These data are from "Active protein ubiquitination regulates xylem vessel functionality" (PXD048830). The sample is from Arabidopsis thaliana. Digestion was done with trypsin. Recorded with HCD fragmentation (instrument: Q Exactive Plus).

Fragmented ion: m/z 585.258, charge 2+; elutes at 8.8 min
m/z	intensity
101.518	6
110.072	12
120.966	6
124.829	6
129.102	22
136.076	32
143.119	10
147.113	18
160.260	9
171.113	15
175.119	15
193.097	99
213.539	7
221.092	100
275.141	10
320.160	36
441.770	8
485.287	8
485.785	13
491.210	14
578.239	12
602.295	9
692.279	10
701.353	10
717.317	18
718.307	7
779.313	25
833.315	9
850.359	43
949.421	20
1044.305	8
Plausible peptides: {"GYVASNSK(+114.04)DD": 0.99}
Theoretical neutral mass: 1168.4996 Da
Matched intensity: 69%
Backbone bonds with an ion: 6 of 9
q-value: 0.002
Neutral mass: 1168.501 Da
Specificity: one end was not made by the enzyme
Order taken from the database: G1-Y2, K8-D10
Ion assignments: immonium Y at 136.08; internal-VA-28 at 143.12; internal-VA at 171.11; a2 at 193.10; b2 at 221.09; b3 at 320.16; y3 at 491.21; y4 at 578.24; y5 at 692.28; y6 at 779.31; y7-17 at 833.32; y7 at 850.36; y8 at 949.42